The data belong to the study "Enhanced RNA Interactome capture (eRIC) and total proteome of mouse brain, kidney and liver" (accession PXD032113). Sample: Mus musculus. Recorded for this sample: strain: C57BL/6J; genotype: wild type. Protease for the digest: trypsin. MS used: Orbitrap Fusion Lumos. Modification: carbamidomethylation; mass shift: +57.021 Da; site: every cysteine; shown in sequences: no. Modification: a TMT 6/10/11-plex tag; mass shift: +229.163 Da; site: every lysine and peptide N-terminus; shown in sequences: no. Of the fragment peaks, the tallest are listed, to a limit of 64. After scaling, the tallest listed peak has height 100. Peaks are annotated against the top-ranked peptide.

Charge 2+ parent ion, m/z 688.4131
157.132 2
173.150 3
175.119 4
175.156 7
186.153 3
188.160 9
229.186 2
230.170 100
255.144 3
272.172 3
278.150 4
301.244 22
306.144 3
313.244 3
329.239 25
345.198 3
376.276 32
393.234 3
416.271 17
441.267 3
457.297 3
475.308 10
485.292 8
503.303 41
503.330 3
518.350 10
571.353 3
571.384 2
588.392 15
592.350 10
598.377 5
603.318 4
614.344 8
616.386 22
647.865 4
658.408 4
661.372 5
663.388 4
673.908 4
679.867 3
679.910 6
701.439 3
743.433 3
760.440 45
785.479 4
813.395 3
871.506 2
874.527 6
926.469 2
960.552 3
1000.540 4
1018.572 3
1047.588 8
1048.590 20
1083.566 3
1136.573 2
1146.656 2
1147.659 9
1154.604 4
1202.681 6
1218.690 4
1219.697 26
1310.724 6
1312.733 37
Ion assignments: [(376.276, "y1 +K"), (592.350, "y3 +SE"), (663.388, "y4 +A"), (760.440, "y5 +P"), (960.552, "y7 +SL"), (1047.588, "y8 +S"), (329.239, "b1 +V"), (416.271, "b2 +S"), (503.303, "b3 +S"), (616.386, "b4 +L"), (871.506, "b7 +PAS"), (485.292, "b3-H2O"), (598.377, "b4-H2O"), (301.244, "a1"), (475.308, "a3"), (588.392, "a4"), (230.170, "intact tag")]
Assignment: VSSLPASEK
How sure: confident
Modifications: only the fixed ones | Calculated mass: 1374.8124 Da | Cleavages seen: 8 of 8 | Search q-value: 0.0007 | Protein: A-kinase anchor protein 9 (Akap9, Q70FJ1) | Location: 1286-1294 | Protein's organism: Mus musculus | Residues the ladder does not order: none